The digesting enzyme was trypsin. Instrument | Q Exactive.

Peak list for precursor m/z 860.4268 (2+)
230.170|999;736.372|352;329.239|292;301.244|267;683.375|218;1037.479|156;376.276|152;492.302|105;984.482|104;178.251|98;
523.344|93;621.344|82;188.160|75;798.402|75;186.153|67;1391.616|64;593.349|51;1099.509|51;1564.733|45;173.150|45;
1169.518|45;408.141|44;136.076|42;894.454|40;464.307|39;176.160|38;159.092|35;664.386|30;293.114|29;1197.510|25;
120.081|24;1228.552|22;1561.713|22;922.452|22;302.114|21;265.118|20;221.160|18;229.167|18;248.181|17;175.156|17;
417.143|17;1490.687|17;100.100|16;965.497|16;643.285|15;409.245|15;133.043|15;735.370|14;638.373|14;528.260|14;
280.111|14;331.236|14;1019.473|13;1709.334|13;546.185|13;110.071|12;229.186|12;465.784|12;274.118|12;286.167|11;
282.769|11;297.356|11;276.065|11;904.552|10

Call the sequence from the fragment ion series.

The precursor at m/z 860.4268, charge 2+, has a neutral mass of 1718.839 Da.

Start at 19.018 (water plus a proton) and follow the y series from the C-terminus:
y1 376.276: +357.258 = K(+229.16)
y2 523.344: +147.068 = F
y3 683.375: +160.031 = C(+57.02)
y4 798.402: +115.027 = D
y5 984.482: +186.080 = W
y6 1099.509: +115.027 = D
y7 1228.552: +129.043 = E
y8 1391.616: +163.064 = Y
Remainder from the last y ion to MH+: 328.23 = V with the terminal +229.16

Reading the b ions from the N-terminus, with a proton (1.007) as the start:
b1 329.239: +328.232 = V with the terminal +229.16
b2 492.302: +163.063 = Y
b3 621.344: +129.042 = E
b4 736.372: +115.028 = D
b5 922.452: +186.080 = W
b6 1037.479: +115.027 = D
b7 1197.510: +160.031 = C(+57.02)
Beyond the last b ion, up to the whole peptide (MH+, less water): 504.33 = possibly F + K(+229.16)

Result: (tmt)-VYEDWDC(cam)FK(tmt), 1718.838 Da (calculated).

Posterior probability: 0.99
Fragment assignments:
imm. F	120.08
imm. C(cam)	133.04
imm. Y	136.08
imm. W	159.09
cleaved tag	230.17
internal-YE-CO	265.12
internal-DW-CO	274.12
internal-DC(cam)	276.07
internal-YE	293.11
a1	301.24
internal-DW	302.11
b1	329.24
y1	376.28
internal-YED	408.14
internal-DWD	417.14
a2	464.31
b2	492.30
y2	523.34
internal-EDWD	546.19
a3	593.35
b3	621.34
y3	683.38
b4	736.37
y4	798.40
a5	894.45
b5	922.45
y5	984.48
b6-H2O	1019.47
b6	1037.48
y6	1099.51
a7	1169.52
b7	1197.51
y7	1228.55
y8	1391.62